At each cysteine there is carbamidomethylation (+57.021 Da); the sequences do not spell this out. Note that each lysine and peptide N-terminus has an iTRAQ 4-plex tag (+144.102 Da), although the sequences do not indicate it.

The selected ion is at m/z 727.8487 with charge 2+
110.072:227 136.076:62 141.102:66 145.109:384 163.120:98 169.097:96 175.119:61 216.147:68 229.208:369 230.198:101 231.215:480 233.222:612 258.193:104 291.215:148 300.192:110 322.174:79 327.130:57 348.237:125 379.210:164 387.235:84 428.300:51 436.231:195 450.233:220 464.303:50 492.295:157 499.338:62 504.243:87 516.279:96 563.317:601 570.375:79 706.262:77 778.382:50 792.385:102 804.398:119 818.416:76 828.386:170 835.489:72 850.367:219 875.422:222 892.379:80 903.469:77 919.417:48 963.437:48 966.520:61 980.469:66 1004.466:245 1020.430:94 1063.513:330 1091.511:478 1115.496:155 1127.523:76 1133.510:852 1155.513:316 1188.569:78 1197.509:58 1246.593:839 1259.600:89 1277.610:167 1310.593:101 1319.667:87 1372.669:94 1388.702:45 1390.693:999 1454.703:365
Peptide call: no peptide assigned
Observed mass: 1453.683 Da

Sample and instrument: The sample was prepared from Neisseria gonorrhoeae. The study compares the whole-cell proteomes of three extended-spectrum cephalosporin-resistant Neisseria gonorrhoeae clinical isolates with the susceptible reference strain ATCC 49226 to explore resistance mechanisms. All four strains were labelled with iTRAQ 4plex, mixed, and fractionated by high-pH reversed-phase chromatography before low-pH nano-LC-MS/MS. The sample: material: cells; medium: GC agar; time: 20 h growth; extract: whole-cell lysate, tryptic peptides; itraq channels: reference strain ATCC 49226 (114) and three cephalosporin-resistant clinical isolates (115, 116, 117). Digestion protease: trypsin. The experiment used Q Exactive as its mass spectrometer.